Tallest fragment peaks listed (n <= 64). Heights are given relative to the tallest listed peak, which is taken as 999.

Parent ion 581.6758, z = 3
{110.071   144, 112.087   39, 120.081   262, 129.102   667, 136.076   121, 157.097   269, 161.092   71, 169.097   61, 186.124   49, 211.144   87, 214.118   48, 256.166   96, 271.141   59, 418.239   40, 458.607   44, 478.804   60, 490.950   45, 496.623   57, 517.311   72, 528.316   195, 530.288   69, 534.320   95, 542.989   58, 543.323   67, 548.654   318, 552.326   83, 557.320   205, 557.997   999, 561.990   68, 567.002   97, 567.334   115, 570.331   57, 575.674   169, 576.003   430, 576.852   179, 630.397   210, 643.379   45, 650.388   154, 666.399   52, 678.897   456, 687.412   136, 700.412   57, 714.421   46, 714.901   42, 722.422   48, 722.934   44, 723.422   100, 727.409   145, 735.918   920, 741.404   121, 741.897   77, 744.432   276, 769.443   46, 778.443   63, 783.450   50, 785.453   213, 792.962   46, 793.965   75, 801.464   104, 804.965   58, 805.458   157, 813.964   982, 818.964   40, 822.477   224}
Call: VGVNGFGRIGRLVTRAA (confident, 99%)
Modifications: none | Formula: C76H131N27O20 | Matched intensity: 65% | Bonds covered: 9 of 16 | Protein match: Glyceraldehyde-3-phosphate dehydrogenase (GAPDH, P04406) | Organism: Homo sapiens | Order not shown by the fragments: G5-R8, I9-R11, T14-R15
Fragment annotation:
y16-NH3(2+)	813.964
y14-NH3(2+)	735.918
a2	129.102
y13-NH3(2+)	678.897
precursor-NH3(3+)	576.003
y16(3+)	548.654
y14(2+)	744.432
b2	157.097
immonium F	120.081
y16(2+)	822.477
y15-NH3(2+)	785.453
y6	630.397
b11(2+)	557.320
y11-NH3(2+)	576.852
precursor-H2O(3+)	575.674
y12-NH3(2+)	650.388
y13(2+)	687.412
b3	256.166
y15(2+)	793.965
y5	517.311
y2	161.092
y9(2+)	478.804
internal GVN	271.141
y14(3+)	496.623
b15-NH3(2+)	783.450
internal VN-CO	186.124
internal VN	214.118
y4	418.239
immonium R-NH3	112.087

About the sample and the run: Species in the dataset: Escherichia coli and Homo sapiens. Sample conditions: strain: A549; material: cells. No enzymatic digestion preceded the measurement of these peptides. Spectra were recorded on Orbitrap Exploris 480 using HCD fragmentation.